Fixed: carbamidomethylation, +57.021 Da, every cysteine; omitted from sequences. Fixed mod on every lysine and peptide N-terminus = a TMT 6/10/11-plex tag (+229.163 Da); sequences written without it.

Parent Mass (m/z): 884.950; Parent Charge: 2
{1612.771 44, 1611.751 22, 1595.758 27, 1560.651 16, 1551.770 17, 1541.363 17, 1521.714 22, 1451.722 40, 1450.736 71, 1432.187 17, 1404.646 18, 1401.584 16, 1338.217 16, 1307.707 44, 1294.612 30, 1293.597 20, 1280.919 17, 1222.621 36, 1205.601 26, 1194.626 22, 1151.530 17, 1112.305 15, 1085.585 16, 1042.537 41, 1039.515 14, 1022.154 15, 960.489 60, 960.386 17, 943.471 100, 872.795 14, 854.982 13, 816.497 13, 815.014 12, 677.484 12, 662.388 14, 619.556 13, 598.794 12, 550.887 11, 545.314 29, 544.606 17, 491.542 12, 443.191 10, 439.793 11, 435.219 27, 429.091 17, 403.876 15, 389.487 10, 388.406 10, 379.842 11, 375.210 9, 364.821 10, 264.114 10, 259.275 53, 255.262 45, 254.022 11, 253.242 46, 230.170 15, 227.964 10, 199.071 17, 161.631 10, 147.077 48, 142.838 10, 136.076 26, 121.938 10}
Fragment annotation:
y1 +Q	147.077
b3 +TVD	545.314
b7	960.489
b9 +VY	1222.621
b11 +ID	1450.736
b12 +T	1551.770
b7-17	943.471
b8-17	1042.537
b9-17	1205.601
a9	1194.626
immonium Y	136.076
tag ion	230.170
Best match: TVDRSGDVYIDTAQ (probable)
Theoretical neutral mass: 1767.8842 Da
Bond coverage: 6 of 13

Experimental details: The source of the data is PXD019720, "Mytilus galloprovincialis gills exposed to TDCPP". The sample material stems from Mytilus galloprovincialis. The sample: run type: fraction series; material: gills; mixed conditions: control, solvent control (acetone) and TDCPP 10 µg/L at 7 and 28 days; extract: high pH reversed-phase peptide fraction; fraction: fraction 1. For digestion, trypsin was used. Data acquired on LTQ Orbitrap Elite.